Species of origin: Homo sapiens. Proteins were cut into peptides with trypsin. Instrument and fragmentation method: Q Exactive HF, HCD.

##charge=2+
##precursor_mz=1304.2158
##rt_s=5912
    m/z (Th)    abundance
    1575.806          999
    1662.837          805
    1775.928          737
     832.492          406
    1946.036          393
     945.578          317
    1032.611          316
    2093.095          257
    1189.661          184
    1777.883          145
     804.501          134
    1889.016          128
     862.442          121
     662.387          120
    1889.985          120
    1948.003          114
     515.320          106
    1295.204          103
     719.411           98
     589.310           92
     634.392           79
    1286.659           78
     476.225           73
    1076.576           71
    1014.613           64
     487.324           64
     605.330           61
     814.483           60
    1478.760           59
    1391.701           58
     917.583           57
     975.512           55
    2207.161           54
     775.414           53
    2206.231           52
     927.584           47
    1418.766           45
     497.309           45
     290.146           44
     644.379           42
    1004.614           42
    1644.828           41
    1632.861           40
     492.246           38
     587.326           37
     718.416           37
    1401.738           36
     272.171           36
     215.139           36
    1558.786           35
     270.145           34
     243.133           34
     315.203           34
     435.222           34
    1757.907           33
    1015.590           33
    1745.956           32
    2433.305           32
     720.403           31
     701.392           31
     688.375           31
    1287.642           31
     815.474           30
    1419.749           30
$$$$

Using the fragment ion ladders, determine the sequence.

The neutral mass of the precursor (m/z 1304.2158, 2+) is 2606.417 Da.

y series, read from the C-terminus, starting from water plus a proton (19.018):
y2 290.146: +271.128 = a gap that may be D + R (this step gives no order)
y3 476.225: +186.079 = W
y4 589.310: +113.085 = L/I
y5 688.375: +99.065 = V
y6 775.414: +87.039 = S
y7 862.442: +87.028 = S
y8 975.512: +113.070 = L/I
y9 1076.576: +101.064 = T
y10 1189.661: +113.085 = L/I
y12 1391.701: +202.040 = a gap that may be D + S (this step gives no order)
y14 1575.806: +184.105 = a gap that may be A + L/I (this step gives no order)
y15 1662.837: +87.031 = S
y16 1775.928: +113.091 = L/I
y17 1889.016: +113.088 = L/I
y18 1946.036: +57.020 = G
y19 2093.095: +147.059 = F
The gap from the last y ion to the whole peptide (MH+) is 514.33, which corresponds to a gap (residues unknown)

b ions read from the N-terminal end; the starting point is a proton (1.007):
b? 315.203: +314.196 = a gap (residues unknown)
b? 515.320: +200.117 = a gap that may be L/I + S, or T + V (this step gives no order)
b? 662.387: +147.067 = F
b? 719.411: +57.024 = G
b? 832.492: +113.081 = L/I
b? 945.578: +113.086 = L/I
b? 1032.611: +87.033 = S
b? 1418.766: +386.155 = a gap (residues unknown)
b? 2433.305: +1014.539 = a gap (residues unknown)
Subtract the last b ion from the whole peptide (MH+, less water): 156.11 = R

The complement of y 290.146 lies 115.02 from b 2433.305: D

What the steps support is (314.196 Da)(200.117 Da)FGLLS(184.105 Da)(202.040 Da)LTLSSVLWDR; they leave the rest open. L = Leu or Ile.

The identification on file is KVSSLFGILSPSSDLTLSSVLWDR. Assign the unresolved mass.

314.196: KVS, 314.195 by calculation
200.117: SL, 200.116 by calculation
184.105: PS, 184.085 by calculation
202.040: SD, 202.059 by calculation
Peptide mass: 2606.396 Da (calculated).

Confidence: secure
Marked peaks: int. LT = 215.139 | y2 = 290.146 | b3 = 315.203 | int. SSLF = 435.222 | y3 = 476.225 | a5 = 487.324 | b5-H2O = 497.309 | b5 = 515.320 | y4 = 589.310 | a6 = 634.392 | b6-H2O = 644.379 | b6 = 662.387 | y5 = 688.375 | b7-H2O = 701.392 | b7 = 719.411 | y6 = 775.414 | a8 = 804.501 | b8-H2O = 814.483 | b8-NH3 = 815.474 | b8 = 832.492 | y7 = 862.442 | a9 = 917.583 | b9 = 945.578 | y8 = 975.512 | a10 = 1004.614 | b10-H2O = 1014.613 | b10-NH3 = 1015.590 | b10 = 1032.611 | y9 = 1076.576 | y10 = 1189.661 | y11-H2O = 1286.659 | y11-NH3 = 1287.642 | parent-H2O²⁺ = 1295.204 | y12 = 1391.701 | b14-NH3 = 1401.738 | b14 = 1418.766 | y13 = 1478.760 | y14-NH3 = 1558.786 | y14 = 1575.806 | b16 = 1632.861 | y15-H2O = 1644.828 | y15 = 1662.837 | b17 = 1745.956 | y16-H2O = 1757.907 | y16 = 1775.928 | y17 = 1889.016 | y18 = 1946.036 | y19 = 2093.095 | b23 = 2433.305